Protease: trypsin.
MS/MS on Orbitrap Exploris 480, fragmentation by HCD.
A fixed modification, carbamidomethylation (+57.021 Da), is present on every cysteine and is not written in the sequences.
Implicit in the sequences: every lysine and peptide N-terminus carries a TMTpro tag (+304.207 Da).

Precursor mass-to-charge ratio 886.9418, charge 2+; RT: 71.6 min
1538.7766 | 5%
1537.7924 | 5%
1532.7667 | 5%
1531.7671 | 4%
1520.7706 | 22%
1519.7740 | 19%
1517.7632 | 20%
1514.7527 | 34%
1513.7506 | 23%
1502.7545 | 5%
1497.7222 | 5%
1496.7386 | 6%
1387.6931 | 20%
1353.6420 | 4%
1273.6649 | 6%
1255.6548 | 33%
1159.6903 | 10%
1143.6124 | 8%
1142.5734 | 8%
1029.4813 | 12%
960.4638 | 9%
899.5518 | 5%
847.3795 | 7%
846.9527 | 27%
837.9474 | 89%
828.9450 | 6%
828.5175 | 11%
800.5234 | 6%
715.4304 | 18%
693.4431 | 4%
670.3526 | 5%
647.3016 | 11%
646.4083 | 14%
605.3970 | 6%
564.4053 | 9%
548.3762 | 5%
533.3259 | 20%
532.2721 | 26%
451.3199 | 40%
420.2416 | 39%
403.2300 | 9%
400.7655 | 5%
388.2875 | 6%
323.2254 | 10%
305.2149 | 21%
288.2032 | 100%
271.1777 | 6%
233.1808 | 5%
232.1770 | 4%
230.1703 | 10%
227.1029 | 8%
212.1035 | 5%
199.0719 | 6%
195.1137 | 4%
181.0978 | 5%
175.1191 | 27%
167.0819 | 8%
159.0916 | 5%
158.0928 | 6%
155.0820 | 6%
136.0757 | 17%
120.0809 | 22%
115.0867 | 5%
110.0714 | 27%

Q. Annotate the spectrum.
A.
175.1191 → y1
288.2032 → y2
403.2300 → y3
532.2721 → y4
647.3016 → y5
847.3795 → y7
960.4638 → y8
1353.6420 → y11
420.2416 → b1
533.3259 → b2
646.4083 → b3
158.0928 → y1-NH3
271.1777 → y2-NH3
1029.4813 → y9-H3PO4
1142.5734 → y10-H3PO4
1255.6548 → y11-H3PO4
715.4304 → b4-H3PO4
828.5175 → b5-H3PO4
899.5518 → b6-H3PO4
1143.6124 → b8-H3PO4
1387.6931 → b10-H3PO4
837.9474 → precursor-H3PO4 2+
305.2149 → tag ion

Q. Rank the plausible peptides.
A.
* DIIS(ph)IAEDEDLR | probable